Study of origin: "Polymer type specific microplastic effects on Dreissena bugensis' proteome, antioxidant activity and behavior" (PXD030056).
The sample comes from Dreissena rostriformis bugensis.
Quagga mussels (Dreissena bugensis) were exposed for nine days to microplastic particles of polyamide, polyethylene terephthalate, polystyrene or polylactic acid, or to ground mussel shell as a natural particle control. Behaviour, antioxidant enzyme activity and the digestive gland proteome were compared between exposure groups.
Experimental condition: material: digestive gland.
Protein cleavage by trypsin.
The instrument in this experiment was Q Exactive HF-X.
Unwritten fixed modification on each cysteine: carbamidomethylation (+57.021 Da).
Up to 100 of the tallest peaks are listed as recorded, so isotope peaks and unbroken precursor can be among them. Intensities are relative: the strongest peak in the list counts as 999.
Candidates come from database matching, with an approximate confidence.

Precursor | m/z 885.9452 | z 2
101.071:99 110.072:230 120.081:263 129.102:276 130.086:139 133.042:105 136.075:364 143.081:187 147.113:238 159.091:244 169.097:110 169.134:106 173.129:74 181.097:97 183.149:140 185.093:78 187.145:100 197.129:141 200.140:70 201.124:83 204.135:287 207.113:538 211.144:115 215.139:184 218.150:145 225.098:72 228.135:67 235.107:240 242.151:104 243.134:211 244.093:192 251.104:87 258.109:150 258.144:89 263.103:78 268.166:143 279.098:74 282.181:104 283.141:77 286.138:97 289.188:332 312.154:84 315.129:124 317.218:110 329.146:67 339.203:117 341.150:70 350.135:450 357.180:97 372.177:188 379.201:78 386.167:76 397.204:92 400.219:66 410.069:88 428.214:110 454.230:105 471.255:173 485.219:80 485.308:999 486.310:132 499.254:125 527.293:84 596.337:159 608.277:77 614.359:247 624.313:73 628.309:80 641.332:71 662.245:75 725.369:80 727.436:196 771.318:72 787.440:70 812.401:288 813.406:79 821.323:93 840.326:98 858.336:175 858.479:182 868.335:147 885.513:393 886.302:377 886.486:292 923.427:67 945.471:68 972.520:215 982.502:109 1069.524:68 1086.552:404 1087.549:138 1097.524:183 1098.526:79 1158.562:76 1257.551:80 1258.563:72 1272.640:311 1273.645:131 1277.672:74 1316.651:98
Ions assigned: 147.113 = y1 +K | 218.150 = y2 +A | 289.188 = y3 +A | 485.308 = y5 +PV | 727.436 = y7 +IE | 858.479 = y8 +M | 972.520 = y9 +N | 1272.640 = y11 +WN | 143.081 = b2 +AA | 329.146 = b4 +AD | 386.167 = b5 +G | 499.254 = b6 +L | 129.102 = y1-H2O | 130.086 = y1-NH3 | 200.140 = y2-H2O | 201.124 = y2-NH3 | 596.337 = y6-H2O | 628.309 = y11-NH3^2 | 471.255 = a6 | 242.151 = internal VAA | 244.093 = internal ADG | 258.109 = internal AAD | 268.166 = internal PVA | 286.138 = internal DGL | 315.129 = internal AADG | 339.203 = internal PVAA | 357.180 = internal ADGL | 159.091 = imm(W) | 486.310 = y5+i | 1273.645 = y11+i
Candidate: AAADGLWNNMIEPVAAK
Est. probability: 0.99
PTMs: none
Monoisotopic mass: 1769.8771 Da
Mass error: -0.7 ppm
Matched intensity: 36%
From protein: Phospholipase B1, membrane-associated (DPMN_094841, A0A9D4L5F2)
Protein positions: 351-367
Precursor neutral mass: 1769.876 Da
Order not shown by the fragments: A3-D4, W7-N8, I11-E12, P13-V14
Probably co-isolated: SFDYCDGISTCFLGK (2+, m/z 885.37): 204.135 = y2 | 235.107 = b2 | 317.218 = y3 | 350.135 = b3 | 725.369 = y6 | 812.401 = y7 | 982.502 = y9 | 1097.524 = y10